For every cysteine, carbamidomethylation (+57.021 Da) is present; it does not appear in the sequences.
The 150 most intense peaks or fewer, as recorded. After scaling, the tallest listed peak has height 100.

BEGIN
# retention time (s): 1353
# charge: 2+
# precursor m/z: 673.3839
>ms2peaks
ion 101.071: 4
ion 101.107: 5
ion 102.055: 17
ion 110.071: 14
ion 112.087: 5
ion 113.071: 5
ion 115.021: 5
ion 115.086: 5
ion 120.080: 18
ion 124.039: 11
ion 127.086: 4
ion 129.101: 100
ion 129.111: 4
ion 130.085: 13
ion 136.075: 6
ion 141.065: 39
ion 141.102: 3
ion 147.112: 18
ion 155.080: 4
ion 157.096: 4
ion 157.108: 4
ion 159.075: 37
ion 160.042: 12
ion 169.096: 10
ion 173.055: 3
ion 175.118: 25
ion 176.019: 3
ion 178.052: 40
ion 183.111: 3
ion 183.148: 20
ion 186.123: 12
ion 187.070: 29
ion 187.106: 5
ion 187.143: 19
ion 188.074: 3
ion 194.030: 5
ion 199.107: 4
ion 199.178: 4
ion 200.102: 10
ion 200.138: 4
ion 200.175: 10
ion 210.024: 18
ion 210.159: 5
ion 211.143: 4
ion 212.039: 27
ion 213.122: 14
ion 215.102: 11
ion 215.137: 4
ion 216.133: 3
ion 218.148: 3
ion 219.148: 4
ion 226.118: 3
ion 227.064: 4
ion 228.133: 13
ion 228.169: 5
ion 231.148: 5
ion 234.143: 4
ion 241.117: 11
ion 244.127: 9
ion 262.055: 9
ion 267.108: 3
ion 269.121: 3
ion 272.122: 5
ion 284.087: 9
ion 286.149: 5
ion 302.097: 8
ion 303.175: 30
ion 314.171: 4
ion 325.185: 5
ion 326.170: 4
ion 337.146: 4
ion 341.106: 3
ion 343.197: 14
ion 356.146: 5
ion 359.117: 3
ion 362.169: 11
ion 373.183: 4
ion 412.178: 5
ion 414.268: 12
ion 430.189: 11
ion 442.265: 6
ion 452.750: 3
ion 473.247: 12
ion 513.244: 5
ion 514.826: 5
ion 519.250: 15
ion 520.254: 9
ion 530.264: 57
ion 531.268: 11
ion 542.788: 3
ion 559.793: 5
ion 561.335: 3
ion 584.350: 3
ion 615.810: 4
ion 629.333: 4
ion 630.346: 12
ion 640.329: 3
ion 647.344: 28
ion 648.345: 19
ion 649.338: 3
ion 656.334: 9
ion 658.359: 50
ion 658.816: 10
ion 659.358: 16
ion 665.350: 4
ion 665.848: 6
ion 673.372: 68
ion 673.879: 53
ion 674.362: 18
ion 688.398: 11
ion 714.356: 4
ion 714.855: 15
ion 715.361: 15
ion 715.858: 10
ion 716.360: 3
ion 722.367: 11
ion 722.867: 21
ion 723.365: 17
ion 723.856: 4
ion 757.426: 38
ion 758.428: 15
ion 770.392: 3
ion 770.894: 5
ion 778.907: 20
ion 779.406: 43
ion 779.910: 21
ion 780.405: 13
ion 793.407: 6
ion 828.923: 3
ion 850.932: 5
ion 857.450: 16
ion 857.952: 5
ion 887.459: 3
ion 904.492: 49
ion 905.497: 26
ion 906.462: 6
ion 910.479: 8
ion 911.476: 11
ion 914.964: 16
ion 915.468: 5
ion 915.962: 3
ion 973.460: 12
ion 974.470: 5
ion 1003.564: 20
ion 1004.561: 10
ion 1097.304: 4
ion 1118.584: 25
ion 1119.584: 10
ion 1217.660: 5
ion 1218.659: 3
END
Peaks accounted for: a1 101.107, imm. R-NH3 112.087, imm. F 120.080, y1-H2O 157.108, y1 175.118, a2 200.175, b2-H2O 210.159, b2-NH3 211.143, b2 228.169, internal VDV 314.171, b3-H2O 325.185, b3-NH3 326.170, b3 343.197, internal DVF 362.169, a4 414.268, b4 442.265, y9++ 452.750, y5 473.247, y6-NH3 513.244, y6 530.264, y6 isotope 531.268, y11++ 559.793, y7 658.359, y7 isotope 659.358, b6 688.398, y8 757.426, y8 isotope 758.428, y9-NH3 887.459, y9 904.492, y9 isotope 905.497, y10 1003.564, y10 isotope 1004.561, y11 1118.584, y11 isotope 1119.584, y12 1217.660, y12 isotope 1218.659
Best match: KVDVFVKGPGSGR
Estimated confidence: fairly high
Modified residues: none
Formula: C60H100N18O17
Mass error: +1.4 ppm
Explained intensity: 28%
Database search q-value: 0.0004
Taxon: Streptomyces coelicolor
Residues the ladder does not order: P9-G12

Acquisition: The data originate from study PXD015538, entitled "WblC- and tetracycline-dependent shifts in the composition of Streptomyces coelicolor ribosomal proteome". Sample source (organism): Streptomyces coelicolor A3(2). Conditions of this sample: strain: A3(2); material: 70S ribosome fraction; genotype: wblC deletion mutant; treatment: tetracycline; dose: 0.25 µg/ml; time: 2 h. The protease here was trypsin. The mass spectrometer used was Q Exactive, with HCD as the fragmentation method.